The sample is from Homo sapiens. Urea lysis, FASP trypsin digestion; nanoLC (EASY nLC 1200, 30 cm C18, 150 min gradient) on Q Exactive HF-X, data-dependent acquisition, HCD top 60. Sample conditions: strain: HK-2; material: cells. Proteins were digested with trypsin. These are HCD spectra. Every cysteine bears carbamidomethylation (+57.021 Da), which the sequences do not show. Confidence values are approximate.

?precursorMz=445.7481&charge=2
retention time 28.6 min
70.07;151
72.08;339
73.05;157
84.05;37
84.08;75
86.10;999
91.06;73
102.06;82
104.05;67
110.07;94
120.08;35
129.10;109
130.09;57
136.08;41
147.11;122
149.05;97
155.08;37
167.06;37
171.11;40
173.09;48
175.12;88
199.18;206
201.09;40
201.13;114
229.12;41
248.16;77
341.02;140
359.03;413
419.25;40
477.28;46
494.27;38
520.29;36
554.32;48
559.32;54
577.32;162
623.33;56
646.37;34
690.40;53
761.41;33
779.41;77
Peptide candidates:
  EALGTLMR, 80%
Peak assignments: 175.12: y1 +R, 419.25: y3 +LM, 520.29: y4 +T, 577.32: y5 +G, 690.40: y6 +L, 201.09: b2 +EA, 102.06: a1, 173.09: a2, 84.05: E-H2O immonium, 86.10: L/I immonium, 104.05: M immonium